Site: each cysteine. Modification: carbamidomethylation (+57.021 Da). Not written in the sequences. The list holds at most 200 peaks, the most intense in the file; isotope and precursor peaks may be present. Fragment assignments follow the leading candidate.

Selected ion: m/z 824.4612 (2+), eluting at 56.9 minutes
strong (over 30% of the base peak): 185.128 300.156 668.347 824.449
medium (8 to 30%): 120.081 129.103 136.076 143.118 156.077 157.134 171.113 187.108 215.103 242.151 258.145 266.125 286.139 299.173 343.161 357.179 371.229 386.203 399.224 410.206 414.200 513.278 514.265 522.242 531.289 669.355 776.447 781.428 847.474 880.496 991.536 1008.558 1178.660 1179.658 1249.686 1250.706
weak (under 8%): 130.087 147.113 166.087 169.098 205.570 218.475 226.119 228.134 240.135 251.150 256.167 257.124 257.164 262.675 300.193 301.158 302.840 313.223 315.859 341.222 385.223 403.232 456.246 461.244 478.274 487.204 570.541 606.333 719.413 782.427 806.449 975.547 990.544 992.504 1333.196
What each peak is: 147.113: y1 | 403.232: y3 | 531.289: y4 | 668.347: y5 | 781.428: y6 | 880.496: y7 | 1008.558: y8 | 1178.660: y10 | 185.128: b2 | 300.156: b3 | 399.224: b4 | 129.103: y1-H2O | 130.087: y1-NH3 | 258.145: y2-NH3 | 386.203: y3-NH3 | 513.278: y4-H2O | 514.265: y4-NH3 | 991.536: y8-NH3 | 157.134: a2 | 371.229: a4 | 143.118: internal VA-CO | 171.113: internal VA | 187.108: internal DV-CO | 215.103: internal DV | 228.134: internal QV | 242.151: internal IQ | 251.150: internal LH | 257.124: internal QQ | 266.125: internal HQ | 286.139: internal ADV | 299.173: internal GIQ | 343.161: internal DVAG | 357.179: internal ADVA | 478.274: internal QVLH | 522.242: internal HQQQ | 301.158: b3+i | 669.355: y5+i | 782.427: y6+i | 1179.658: y10+i
Top hit: LADVAGIQVLHQQQK (99%)
Formula: C72H122N22O22
Calculated mass: 1646.9104 Da
Cleavages seen: 11 of 14
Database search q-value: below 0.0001
Protein match: Acetolactate synthase isozyme II small subunit (ilvM, B4F1U1)
Protein positions: 66-80
Organism: Proteus mirabilis
Observed mass: 1646.908 Da

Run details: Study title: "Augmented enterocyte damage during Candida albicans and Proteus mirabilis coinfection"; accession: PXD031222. Species listed for the study: Candida albicans and Proteus mirabilis HI4320. Experimental condition: strain: HI4320; medium: KBM cell culture medium; treatment: none (unconditioned medium); time: 5 h. Peptides were generated by digestion with trypsin. Instrument | Q Exactive HF.